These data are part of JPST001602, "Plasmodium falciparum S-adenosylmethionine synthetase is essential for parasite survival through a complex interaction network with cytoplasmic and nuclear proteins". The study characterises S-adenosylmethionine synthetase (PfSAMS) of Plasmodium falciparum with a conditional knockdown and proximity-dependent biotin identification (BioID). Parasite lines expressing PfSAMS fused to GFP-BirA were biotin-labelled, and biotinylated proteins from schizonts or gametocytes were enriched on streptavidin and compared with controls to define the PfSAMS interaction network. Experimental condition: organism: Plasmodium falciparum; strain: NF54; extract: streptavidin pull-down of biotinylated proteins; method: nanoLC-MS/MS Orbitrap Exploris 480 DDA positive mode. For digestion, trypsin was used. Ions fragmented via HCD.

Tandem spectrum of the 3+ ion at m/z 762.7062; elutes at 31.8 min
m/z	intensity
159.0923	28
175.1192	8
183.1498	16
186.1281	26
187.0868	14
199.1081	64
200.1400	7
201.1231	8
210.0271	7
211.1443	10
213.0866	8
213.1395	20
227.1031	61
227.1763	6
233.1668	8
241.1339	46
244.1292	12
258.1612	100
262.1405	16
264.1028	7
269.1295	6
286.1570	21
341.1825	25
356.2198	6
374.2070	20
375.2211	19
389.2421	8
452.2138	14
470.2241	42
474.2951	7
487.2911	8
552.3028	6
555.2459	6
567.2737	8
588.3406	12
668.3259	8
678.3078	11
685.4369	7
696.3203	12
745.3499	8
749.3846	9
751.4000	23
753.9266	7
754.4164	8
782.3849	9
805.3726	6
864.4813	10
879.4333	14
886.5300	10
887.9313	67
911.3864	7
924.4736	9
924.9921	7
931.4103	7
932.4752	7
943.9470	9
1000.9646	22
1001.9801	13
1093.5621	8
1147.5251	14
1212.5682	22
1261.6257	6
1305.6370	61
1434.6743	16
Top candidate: WVPEPDKEPDNDIYNVLDK
Conf.: 99%
Modified residues: none | Calculated monoisotopic mass: 2285.0852 Da | Error: +5.1 ppm | Share of listed intensity explained: 47% | Bonds covered: 11 of 18
Peak assignments: 159.0923 immonium W; 244.1292 y2-H2O; 258.1612 a2; 262.1405 y2; 286.1570 b2; 341.1825 internal-PDK; 375.2211 y3; 470.2241 internal-EPDK; 474.2951 y4; 555.2459 internal-PDNDI; 588.3406 y5; 696.3203 internal-PEPDKE; 751.4000 y6; 864.4813 y7; 887.9313 y15(2+); 943.9470 y16-NH3(2+); 1000.9646 y17(2+); 1093.5621 y9; 1305.6370 y11; 1434.6743 y12